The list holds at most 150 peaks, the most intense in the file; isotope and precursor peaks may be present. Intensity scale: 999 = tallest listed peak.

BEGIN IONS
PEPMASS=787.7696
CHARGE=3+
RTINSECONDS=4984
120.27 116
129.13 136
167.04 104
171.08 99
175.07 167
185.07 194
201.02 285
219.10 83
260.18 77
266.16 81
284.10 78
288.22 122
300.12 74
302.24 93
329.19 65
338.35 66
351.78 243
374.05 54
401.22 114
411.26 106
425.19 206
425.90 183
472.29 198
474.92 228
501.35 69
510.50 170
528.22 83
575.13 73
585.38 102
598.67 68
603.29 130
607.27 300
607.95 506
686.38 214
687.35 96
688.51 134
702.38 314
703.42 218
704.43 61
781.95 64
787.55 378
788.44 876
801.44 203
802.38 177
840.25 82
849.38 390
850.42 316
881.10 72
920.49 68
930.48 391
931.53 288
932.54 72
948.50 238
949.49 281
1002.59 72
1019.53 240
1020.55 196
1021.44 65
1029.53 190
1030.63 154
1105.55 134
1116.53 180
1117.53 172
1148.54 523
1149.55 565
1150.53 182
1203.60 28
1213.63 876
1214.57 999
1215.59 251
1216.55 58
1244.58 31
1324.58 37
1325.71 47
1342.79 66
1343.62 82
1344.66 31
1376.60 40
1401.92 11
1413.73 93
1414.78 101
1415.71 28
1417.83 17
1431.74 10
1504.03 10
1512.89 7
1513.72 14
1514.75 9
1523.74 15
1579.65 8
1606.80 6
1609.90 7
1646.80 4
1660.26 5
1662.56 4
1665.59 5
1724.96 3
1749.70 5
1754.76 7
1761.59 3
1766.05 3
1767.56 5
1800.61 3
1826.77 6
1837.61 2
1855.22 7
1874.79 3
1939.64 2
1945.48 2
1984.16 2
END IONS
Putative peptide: RFQK(carb)VFVAEPSVEDTIAILR
Reliability: 85%
Modifications: carbamylation on K4 | Molecular formula: C107H173N29O31 | Calculated monoisotopic mass: 2360.2852 Da | Error: +0.7 ppm | Share of listed intensity explained: 49%
Interpreted peaks: 129.13 (a1), 175.07 (y1), 201.02 (y3(2+)), 288.22 (y2), 302.24 (b4(2+)), 351.78 (b5(2+)), 401.22 (y3), 425.19 (b6(2+)), 472.29 (y4), 474.92 (b7(2+)), 510.50 (b8(2+)), 585.38 (y5), 603.29 (b4), 607.27 (y11(2+)), 686.38 (y6), 687.35 (y6 M+1), 702.38 (b5), 781.95 (parent-H2O(3+)), 801.44 (y7), 849.38 (b6), 920.49 (a7), 930.48 (y8), 931.53 (y8 M+1), 948.50 (b7), 1002.59 (b8-NH3), 1019.53 (b8), 1020.55 (b8 M+1), 1029.53 (y9), 1030.63 (y9 M+1), 1116.53 (y10), 1148.54 (b9), 1213.63 (y11), 1324.58 (y12-H2O), 1325.71 (y12-NH3), 1342.79 (y12), 1413.73 (y13), 1431.74 (b12)

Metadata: Proteolytic enzyme: trypsin. Setup: Orbitrap Fusion, HCD. Fragments were measured at unit resolution, so match them within 0.5 m/z.